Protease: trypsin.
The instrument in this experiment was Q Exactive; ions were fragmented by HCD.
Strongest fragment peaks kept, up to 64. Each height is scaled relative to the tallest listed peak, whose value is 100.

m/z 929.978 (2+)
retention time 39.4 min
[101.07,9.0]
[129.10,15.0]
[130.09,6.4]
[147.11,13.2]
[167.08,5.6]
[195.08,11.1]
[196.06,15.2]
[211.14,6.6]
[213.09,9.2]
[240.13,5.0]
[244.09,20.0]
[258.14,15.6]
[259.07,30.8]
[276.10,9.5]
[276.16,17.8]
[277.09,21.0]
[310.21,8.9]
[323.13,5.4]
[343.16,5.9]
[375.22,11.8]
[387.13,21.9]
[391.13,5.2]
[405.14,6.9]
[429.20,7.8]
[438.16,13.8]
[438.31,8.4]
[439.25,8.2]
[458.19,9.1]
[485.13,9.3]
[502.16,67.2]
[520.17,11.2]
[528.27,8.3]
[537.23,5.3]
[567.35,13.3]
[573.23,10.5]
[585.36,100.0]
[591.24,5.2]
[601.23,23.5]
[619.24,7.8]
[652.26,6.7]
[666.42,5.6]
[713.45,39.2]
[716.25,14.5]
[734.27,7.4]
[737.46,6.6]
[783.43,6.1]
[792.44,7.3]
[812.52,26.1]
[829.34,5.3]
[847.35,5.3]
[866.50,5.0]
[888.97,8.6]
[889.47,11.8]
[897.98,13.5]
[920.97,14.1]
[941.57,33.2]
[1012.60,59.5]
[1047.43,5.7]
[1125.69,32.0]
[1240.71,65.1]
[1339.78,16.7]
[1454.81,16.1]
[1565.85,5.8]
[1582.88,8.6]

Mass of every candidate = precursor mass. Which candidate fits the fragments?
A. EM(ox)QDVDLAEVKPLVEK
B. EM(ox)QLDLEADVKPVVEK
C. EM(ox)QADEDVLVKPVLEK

Candidate A, EM(ox)QDVDLAEVKPLVEK. b and y ion matches: 20 for A, 7 for B and 10 for C.

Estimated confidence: 0.99
Fragment annotation:
ion	m/z
y1	147.11
y2	276.16
y3	375.22
y5	585.36
y6	713.45
y7	812.52
y8	941.57
y9	1012.60
y10	1125.69
y11	1240.71
y12	1339.78
y13	1454.81
y14	1582.88
b2	277.09
b3	405.14
b4	520.17
b5	619.24
b6	734.27
b7	847.35
b9	1047.43
y1-H2O	129.10
y1-NH3	130.09
y2-H2O	258.14
y5-H2O	567.35
y14-NH3	1565.85
y14-NH3^2+	783.43
b2-CH4SO	213.09
b2-H2O	259.07
b3-H2O	387.13
b4-H2O	502.16
b5-H2O	601.23
b6-H2O	716.25
b7-H2O	829.34
a5	591.24
precursor-CH4SO^2+	897.98
precursor-H2O^2+	920.97
int PL	211.14
int QD	244.09
int M(ox)Q	276.10
int PLV	310.21
int QDV	343.16
int M(ox)QD	391.13
int DLAE	429.20
int VKPL	438.31
int PLVE	439.25
int QDVD	458.19
Q immonium	101.07